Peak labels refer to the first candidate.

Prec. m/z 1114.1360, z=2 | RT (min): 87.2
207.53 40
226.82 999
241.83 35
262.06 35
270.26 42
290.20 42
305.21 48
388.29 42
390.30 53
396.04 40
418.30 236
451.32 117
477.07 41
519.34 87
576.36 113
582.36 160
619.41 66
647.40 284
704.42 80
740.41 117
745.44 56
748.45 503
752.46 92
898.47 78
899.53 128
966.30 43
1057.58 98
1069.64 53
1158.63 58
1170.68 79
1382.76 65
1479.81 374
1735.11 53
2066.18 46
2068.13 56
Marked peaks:
y1 451.32
y2 582.36
y4 752.46
y5 899.53
y7 1069.64
y8 1170.68
y10 1382.76
y11 1479.81
y11^2 740.41
b1 418.30
b2 519.34
b3 576.36
b4 647.40
b5 748.45
b8 1057.58
b9 1158.63
a1 390.30
a4 619.41
cleaved tag 305.21
What it could be:
- [TMTpro]-LTGATPPDTGIFGIMK[TMTpro], secure
Monoisotopic mass: 2226.2579 Da; Precursor error: -0.2 ppm; Explained intensity: 61%; Bond coverage: 12 of 15; Precursor neutral mass: 2226.257 Da; Residues the ladder does not order: P7-D8, G10-I11, G13-I14

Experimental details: Digestion enzyme: trypsin. Instrument | Orbitrap Fusion Lumos.